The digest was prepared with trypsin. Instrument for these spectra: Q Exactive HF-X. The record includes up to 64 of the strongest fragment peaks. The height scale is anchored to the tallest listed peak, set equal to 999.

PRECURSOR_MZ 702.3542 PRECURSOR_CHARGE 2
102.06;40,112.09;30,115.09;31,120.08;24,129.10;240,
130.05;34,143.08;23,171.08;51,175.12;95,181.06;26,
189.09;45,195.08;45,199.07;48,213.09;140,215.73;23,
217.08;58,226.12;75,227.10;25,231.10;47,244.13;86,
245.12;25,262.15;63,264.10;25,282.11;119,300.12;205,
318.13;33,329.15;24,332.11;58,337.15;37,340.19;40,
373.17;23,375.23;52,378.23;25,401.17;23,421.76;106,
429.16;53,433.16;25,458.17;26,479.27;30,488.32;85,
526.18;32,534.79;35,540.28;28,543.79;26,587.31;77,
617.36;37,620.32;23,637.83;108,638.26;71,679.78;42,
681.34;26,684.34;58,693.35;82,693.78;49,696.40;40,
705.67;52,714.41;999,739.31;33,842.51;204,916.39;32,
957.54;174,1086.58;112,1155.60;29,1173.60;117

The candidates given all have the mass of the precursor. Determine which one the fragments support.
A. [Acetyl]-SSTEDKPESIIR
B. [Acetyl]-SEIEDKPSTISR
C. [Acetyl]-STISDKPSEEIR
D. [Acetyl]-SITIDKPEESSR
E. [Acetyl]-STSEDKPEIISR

E fits best. How many b and y ions does each candidate match? 15 for A, 5 for B, 6 for C, 4 for D and 19 for E.

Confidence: 0.99
Fragment ions: y6 (714.41) | b3-H2O (300.12) | y7 (842.51) | y8 (957.54) | b2-H2O (213.09) | y10 (1173.60) | y9 (1086.58) | y11^2+ (637.83) | y7^2+ (421.76) | y1 (175.12) | int DK (244.13) | y4 (488.32) | prec-H2O^2+ (693.35) | y10^2+ (587.31) | y2 (262.15) | int SED (332.11) | int SE (217.08) | b4-H2O (429.16) | y3 (375.23) | int TS-H2O (171.08) | int SE-H2O (199.07) | b2 (231.10) | int TS (189.09) | a1 (102.06) | int PEI (340.19) | y6-H2O (696.40) | y5 (617.36) | y9-H2O^2+ (534.79) | b1 (130.05) | b3 (318.13) | b8 (916.39) | imm R-NH3 (112.09) | y8^2+ (479.27) | y10-H2O (1155.60) | y9^2+ (543.79) | int PE (227.10) | int TSED (433.16) | y2-NH3 (245.12) | int EDK (373.17)